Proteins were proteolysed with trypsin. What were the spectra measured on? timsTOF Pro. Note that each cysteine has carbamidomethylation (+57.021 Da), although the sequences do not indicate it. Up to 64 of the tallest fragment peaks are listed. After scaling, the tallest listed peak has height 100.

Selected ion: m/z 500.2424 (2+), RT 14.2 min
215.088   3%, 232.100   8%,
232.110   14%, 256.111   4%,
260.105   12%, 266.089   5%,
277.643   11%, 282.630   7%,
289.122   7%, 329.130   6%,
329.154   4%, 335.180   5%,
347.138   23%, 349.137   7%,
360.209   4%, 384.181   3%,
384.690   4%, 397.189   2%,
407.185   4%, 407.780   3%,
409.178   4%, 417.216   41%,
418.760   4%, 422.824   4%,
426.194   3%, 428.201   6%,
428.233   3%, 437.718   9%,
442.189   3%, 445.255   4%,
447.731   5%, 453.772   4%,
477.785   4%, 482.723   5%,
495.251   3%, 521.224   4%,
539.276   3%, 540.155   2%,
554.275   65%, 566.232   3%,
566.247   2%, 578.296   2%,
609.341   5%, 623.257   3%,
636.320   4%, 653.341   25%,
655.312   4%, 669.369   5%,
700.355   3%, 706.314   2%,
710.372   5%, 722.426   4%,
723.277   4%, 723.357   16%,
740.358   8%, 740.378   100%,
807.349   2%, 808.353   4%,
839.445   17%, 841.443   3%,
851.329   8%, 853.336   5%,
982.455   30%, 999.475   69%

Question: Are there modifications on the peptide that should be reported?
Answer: The answer is no.

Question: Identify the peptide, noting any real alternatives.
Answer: CVSVHGANR
Match probability: 0.99

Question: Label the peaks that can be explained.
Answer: {"a(2)+": 232.110, "b(2)+": 260.105, "y(5)++": 277.643, "b(3)-H2O+": 329.130, "b(3)+": 347.138, "y(4)+": 417.216, "b(4)-H2O+": 428.201, "y(5)+": 554.275, "y(6)-NH3+": 636.320, "y(6)+": 653.341, "y(7)-NH3+": 723.357, "y(7)+": 740.378, "b(8)-H2O+": 807.349, "b(8)-NH3+": 808.353, "y(8)+": 839.445, "precursor+": 999.475}

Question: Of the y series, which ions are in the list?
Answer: y4, y5, y6, y7 and y8.